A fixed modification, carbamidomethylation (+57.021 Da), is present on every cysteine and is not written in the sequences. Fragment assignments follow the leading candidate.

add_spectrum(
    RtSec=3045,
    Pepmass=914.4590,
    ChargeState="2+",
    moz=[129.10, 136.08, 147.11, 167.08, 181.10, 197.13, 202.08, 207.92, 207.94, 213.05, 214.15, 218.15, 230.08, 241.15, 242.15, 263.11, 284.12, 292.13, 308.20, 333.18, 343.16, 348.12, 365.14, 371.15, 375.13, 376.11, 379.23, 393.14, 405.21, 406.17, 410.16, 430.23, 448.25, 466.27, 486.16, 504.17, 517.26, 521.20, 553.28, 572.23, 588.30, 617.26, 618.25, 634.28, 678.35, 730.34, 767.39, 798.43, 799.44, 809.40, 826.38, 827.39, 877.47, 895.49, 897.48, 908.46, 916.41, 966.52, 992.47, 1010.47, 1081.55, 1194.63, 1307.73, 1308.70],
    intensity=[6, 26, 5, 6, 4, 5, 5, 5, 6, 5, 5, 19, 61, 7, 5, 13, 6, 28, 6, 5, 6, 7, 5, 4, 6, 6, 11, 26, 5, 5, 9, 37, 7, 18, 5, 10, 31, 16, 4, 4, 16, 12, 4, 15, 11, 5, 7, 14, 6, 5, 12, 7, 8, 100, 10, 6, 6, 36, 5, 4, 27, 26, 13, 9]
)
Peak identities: 147.11 -> y1; 218.15 -> y2; 333.18 -> y3; 430.23 -> y4; 517.26 -> y5; 588.30 -> y6; 798.43 -> y8; 895.49 -> y9; 966.52 -> y10; 1081.55 -> y11; 1194.63 -> y12; 1307.73 -> y13; 230.08 -> b2; 393.14 -> b3; 521.20 -> b4; 634.28 -> b5; 129.10 -> y1-H2O; 877.47 -> y9-H2O; 213.05 -> b2-NH3; 375.13 -> b3-H2O; 376.11 -> b3-NH3; 504.17 -> b4-NH3; 617.26 -> b5-NH3; 730.34 -> b6-NH3; 916.41 -> b8-NH3; 202.08 -> a2; 365.14 -> a3; 214.15 -> int(QL-CO); 242.15 -> int(QL); 284.12 -> int(DAP); 292.13 -> int(YQ); 308.20 -> int(PPL); 379.23 -> int(APPL); 406.17 -> int(NYQ); 466.27 -> int(PPLAS); 136.08 -> imm. Y
Possible identities:
1. DNYQLLDAPPLASPDAK: 99%
Molecular formula: C81H126N20O28
Theoretical neutral mass: 1826.9050 Da
Share of listed intensity explained: 78%
Bond coverage: 14 of 16

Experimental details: Proteolysis: trypsin. Mass spectrometer Q Exactive, fragmentation HCD.